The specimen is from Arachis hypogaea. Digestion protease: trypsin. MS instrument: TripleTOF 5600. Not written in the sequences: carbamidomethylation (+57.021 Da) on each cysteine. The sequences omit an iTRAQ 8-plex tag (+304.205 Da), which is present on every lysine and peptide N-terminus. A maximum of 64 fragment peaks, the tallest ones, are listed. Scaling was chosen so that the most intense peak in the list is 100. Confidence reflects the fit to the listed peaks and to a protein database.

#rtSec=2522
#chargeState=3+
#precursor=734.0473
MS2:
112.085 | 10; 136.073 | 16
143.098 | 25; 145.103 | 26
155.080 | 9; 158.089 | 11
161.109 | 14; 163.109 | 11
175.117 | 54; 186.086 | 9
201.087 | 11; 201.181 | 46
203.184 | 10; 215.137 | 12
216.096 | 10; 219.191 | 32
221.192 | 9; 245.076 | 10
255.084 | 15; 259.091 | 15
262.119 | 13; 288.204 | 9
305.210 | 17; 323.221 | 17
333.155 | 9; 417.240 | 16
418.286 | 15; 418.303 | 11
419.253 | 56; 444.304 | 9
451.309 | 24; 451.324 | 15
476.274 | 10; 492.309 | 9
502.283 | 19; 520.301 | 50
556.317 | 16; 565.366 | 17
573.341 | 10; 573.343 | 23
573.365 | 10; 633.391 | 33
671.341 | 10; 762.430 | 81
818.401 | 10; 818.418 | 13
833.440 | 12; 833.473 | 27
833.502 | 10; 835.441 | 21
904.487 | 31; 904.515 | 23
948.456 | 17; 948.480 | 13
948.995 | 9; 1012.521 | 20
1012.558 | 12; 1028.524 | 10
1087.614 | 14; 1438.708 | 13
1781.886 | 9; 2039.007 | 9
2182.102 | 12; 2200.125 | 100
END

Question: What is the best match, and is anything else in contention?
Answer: NTLEAAFNAEFN[Deamidated]EIRR
How sure: 99%
Close rivals: none in contention

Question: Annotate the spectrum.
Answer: 112.085 imm. R-NH3; 175.117 y1; 333.155 int(AFN); 419.253 b1; 444.304 y3; 492.309 a2; 502.283 b2-H2O; 520.301 b2; 556.317 y4-NH3; 573.343 y4; 633.391 b3; 671.341 y5-NH3; 762.430 b4; 818.418 y6-NH3; 833.473 b5; 835.441 y6; 904.515 b6; 1438.708 y12; 1781.886 y15; 2200.125 prec